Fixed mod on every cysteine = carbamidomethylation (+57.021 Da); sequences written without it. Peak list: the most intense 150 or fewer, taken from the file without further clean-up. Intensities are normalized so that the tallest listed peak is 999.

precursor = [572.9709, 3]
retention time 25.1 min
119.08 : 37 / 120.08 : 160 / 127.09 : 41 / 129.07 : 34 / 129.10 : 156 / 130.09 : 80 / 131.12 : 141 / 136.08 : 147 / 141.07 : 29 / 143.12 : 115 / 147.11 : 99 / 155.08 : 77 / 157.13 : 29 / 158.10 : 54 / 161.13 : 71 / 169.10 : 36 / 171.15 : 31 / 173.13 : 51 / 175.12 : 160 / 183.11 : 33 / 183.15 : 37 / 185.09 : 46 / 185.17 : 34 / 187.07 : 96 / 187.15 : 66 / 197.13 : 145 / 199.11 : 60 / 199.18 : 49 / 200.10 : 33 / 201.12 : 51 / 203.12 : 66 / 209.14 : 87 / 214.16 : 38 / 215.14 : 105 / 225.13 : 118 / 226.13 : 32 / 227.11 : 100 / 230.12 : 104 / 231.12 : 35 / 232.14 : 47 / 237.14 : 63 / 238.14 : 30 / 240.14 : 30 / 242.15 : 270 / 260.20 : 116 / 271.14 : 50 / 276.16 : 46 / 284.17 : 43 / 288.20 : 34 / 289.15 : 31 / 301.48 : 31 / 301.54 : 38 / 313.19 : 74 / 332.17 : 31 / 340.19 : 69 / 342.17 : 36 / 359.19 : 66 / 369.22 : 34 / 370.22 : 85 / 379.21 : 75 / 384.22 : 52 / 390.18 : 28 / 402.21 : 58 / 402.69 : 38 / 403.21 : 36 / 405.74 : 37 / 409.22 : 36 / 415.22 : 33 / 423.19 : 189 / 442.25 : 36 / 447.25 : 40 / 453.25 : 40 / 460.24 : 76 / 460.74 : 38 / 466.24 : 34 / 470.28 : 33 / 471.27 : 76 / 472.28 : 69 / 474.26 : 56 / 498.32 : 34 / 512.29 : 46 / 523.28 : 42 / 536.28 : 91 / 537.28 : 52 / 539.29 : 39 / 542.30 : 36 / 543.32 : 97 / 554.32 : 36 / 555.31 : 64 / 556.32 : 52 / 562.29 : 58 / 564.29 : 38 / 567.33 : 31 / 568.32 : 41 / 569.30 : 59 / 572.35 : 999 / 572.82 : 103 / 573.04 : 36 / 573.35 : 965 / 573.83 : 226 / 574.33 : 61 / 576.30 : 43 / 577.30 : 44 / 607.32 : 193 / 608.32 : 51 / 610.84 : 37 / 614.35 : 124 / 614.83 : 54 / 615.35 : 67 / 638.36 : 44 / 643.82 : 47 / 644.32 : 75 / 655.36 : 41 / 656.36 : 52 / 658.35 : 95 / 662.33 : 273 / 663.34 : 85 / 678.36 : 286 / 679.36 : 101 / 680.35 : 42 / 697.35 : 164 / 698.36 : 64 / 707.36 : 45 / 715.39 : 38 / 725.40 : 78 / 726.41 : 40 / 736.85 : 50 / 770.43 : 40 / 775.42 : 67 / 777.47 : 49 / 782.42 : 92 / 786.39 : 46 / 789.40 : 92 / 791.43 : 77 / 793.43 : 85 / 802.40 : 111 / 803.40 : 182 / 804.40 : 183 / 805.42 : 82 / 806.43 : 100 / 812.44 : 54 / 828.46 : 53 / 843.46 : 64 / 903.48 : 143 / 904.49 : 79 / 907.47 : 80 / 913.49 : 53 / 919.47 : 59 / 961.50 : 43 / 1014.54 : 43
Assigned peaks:
129.10: y_1-H2O
130.09: y_1-NH3
147.11: y_1
214.16: a_2
225.13: b_2-NH3
230.12: internal-AAS
242.15: b_2
276.16: y_2
313.19: b_3
332.17: internal-AIM(ox)
340.19: internal-PEL
384.22: b_4
423.19: y_3
453.25: b_5-H2O
471.27: b_5
472.28: y_4-CH4SO
536.28: y_4
543.32: y_5-CH4SO
568.32: b_6
569.30: internal-PELTQ
607.32: y_5
608.32: y_5 iso1
614.83: y_11-H2O++
678.36: y_6
679.36: y_6 iso1
697.35: b_7
789.40: y_7-NH3
793.43: b_8-NH3
802.40: y_15++
806.43: y_7
843.46: y_8-CH4SO
907.47: y_8
Proposed peptide: LQAASPELTQAAIM(ox)EK - 0.99
Modified residues: oxidation on M14
Molecular formula: C73H125N19O26S
Theoretical neutral mass: 1715.8764 Da
Precursor error: +8.4 ppm
Share of listed intensity explained: 25%
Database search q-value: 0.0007
Taxon: Homo sapiens
Order not shown by the fragments: none

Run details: Taxonomy: Homo sapiens. Sample conditions: material: kidney biopsy, formalin-fixed paraffin-embedded; clinical group: focal segmental glomerulosclerosis (children). Digest: trypsin. Spectra from Q Exactive HF, fragmentation method HCD.